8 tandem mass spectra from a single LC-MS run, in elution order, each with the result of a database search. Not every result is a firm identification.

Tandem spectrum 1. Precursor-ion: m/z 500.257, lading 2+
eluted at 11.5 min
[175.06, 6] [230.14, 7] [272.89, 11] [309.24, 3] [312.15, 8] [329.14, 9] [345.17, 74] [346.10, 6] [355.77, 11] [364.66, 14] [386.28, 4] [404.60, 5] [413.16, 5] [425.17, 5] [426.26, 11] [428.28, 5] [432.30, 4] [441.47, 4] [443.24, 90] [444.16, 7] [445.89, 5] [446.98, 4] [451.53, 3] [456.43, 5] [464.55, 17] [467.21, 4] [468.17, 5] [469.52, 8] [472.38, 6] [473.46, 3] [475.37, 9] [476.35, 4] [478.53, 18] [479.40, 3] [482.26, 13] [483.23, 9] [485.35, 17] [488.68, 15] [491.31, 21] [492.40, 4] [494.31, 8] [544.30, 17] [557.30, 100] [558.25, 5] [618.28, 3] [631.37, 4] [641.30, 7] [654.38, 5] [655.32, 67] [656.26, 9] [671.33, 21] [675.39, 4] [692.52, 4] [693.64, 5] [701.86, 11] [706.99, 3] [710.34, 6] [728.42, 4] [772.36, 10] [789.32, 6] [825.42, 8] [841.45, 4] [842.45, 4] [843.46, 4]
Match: [TMT6plex]-DPDNPGR 0.75
Neutral mass: 998.499 Da
Annotated peaks:
  557.30 b3
  443.24 y4
  345.17 b1
  655.32 y6
  491.31 precursor-H2O^2+
  671.33 b4
  426.26 y4-NH3
  656.26 y6 isotope
  329.14 y3
  312.15 y3-NH3
  825.42 b6
  444.16 y4 isotope
  175.06 y1
  654.38 b4-NH3

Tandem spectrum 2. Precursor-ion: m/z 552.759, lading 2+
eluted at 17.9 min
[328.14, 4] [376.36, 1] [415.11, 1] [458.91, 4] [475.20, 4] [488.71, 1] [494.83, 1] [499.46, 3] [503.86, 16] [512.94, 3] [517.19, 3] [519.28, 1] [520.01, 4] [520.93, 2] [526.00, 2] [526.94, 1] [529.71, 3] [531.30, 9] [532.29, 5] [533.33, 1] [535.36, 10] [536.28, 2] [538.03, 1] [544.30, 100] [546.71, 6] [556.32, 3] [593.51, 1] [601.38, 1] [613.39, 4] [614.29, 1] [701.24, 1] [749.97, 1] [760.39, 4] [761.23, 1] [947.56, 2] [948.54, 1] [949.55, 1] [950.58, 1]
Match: no confident match
Neutral mass: 1103.503 Da

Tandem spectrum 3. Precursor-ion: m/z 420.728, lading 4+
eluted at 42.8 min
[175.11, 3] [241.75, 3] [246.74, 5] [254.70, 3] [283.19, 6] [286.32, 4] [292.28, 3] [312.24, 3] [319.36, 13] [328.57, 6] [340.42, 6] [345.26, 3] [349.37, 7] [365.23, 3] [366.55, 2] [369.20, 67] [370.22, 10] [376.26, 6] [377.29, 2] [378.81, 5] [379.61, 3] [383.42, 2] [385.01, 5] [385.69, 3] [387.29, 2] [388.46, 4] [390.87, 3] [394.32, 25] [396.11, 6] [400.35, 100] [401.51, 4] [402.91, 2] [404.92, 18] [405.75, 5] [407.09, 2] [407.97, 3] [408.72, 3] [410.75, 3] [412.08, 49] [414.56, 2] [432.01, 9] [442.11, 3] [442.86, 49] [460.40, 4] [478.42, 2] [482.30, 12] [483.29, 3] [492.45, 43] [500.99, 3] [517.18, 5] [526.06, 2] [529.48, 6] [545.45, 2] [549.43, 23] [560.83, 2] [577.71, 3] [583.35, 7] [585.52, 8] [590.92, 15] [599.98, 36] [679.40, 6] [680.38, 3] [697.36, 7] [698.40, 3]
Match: unidentified
Neutral mass: 1678.883 Da

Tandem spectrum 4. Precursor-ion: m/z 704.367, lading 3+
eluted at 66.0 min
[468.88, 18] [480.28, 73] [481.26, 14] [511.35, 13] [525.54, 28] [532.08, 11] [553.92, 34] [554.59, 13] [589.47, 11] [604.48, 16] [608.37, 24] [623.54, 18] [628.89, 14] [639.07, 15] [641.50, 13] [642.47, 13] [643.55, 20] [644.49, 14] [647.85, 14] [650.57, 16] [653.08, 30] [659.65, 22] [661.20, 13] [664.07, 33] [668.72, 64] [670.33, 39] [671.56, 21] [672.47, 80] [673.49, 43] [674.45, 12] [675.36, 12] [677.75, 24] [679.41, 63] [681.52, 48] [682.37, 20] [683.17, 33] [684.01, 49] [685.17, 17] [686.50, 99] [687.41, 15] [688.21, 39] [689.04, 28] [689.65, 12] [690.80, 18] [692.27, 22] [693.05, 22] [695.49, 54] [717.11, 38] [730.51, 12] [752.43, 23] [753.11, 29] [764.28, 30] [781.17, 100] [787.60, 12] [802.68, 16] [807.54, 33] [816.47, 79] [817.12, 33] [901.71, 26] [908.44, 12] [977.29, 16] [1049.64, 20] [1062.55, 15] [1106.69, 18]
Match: unknown
Neutral mass: 2110.079 Da

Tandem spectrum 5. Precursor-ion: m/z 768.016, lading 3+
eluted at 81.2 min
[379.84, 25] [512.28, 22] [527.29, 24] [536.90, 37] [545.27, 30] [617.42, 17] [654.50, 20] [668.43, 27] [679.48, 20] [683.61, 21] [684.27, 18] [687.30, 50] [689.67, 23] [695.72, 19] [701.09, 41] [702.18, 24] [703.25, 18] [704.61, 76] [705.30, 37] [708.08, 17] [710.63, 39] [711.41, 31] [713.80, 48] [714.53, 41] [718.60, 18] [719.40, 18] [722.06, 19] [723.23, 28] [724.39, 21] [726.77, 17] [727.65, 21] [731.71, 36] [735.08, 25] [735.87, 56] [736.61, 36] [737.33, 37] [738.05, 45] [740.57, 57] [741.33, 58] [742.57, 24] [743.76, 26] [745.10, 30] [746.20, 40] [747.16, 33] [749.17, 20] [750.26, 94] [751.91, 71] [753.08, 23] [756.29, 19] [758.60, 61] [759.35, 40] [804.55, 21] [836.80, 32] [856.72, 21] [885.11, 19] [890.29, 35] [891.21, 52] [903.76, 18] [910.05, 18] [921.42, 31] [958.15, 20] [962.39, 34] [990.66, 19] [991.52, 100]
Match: no peptide assigned
Neutral mass: 2301.026 Da

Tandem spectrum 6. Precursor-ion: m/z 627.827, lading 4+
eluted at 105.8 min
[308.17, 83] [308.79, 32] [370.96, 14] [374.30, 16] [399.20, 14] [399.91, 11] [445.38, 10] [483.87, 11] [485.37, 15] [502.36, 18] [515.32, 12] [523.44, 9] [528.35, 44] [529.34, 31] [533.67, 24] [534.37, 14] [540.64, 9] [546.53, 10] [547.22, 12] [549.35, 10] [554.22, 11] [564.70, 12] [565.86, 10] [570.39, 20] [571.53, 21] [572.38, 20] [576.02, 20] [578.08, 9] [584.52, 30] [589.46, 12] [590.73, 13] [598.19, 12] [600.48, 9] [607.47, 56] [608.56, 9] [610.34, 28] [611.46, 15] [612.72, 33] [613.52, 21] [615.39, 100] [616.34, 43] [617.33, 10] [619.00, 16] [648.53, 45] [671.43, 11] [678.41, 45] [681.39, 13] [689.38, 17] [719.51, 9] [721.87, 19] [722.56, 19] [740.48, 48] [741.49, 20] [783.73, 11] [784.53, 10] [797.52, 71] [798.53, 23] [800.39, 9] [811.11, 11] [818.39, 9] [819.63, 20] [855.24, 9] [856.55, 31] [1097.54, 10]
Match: no reliable match
Neutral mass: 2507.279 Da

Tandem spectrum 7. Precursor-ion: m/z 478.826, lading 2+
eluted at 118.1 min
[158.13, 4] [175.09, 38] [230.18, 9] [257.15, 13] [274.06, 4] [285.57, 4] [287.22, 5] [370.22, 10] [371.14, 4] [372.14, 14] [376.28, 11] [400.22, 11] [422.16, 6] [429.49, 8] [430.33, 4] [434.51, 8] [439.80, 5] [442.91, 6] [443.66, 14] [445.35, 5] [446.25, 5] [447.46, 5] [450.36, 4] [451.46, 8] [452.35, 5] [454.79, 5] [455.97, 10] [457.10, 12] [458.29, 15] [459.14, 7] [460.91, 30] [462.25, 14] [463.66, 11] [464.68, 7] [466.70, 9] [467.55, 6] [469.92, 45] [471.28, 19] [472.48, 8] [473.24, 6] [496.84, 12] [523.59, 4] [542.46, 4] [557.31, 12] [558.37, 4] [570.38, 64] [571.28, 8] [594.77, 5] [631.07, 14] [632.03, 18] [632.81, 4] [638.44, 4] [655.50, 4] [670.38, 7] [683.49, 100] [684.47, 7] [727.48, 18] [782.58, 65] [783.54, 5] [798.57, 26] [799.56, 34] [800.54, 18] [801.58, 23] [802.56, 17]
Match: [TMT6plex]-GLAVLVR 0.60; else [TMT6plex]-GIAVLVR 0.15
The sequence fits with Ile and with Leu.
Neutral mass: 955.637 Da
Annotated peaks under the best match:
  683.49 b5
  782.58 b6
  570.38 b4
  469.92 precursor-H2O^2+
  175.09 y1
  471.28 b3
  257.15 y2-NH3
  557.31 y5
  400.22 b2
  370.22 y3-NH3
  571.28 b4 isotope
  684.47 b5 isotope
  670.38 y6
  783.54 b6 isotope
  287.22 b1
  158.13 y1-NH3
  558.37 y5 isotope
  274.06 y2

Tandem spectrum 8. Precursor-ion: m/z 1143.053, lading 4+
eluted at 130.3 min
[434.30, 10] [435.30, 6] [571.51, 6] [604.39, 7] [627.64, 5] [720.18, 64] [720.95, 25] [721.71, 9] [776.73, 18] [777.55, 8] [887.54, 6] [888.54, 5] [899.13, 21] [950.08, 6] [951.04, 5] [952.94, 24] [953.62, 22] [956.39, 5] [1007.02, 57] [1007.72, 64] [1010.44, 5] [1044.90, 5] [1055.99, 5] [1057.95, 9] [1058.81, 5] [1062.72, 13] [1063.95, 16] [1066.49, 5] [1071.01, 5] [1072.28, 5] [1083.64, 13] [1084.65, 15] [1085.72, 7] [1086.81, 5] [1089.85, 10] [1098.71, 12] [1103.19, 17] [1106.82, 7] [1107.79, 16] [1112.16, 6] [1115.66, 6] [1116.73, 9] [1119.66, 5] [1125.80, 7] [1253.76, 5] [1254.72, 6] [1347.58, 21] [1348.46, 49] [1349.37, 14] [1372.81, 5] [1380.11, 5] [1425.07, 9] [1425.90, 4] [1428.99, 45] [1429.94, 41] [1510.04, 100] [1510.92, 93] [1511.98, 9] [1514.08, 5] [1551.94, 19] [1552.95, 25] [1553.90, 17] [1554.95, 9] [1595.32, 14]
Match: no peptide assigned
Neutral mass: 4568.183 Da

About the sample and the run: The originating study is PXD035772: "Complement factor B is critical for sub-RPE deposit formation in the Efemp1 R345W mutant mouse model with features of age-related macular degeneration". The sample analysed here came from Mus musculus. Whole eyes minus lens; reduction, alkylation, ethanol-chloroform precipitation, trypsin digestion, TMT11 labelling, pooled, high-pH reversed-phase fractionation into 12 fractions, SPS-MS3 on Orbitrap Fusion Lumos. Digestion of the proteins employed trypsin. The mass spectrometer used was Orbitrap Fusion Lumos, with CID as the fragmentation method. Fragment masses are of low resolution, good to about 0.5 m/z.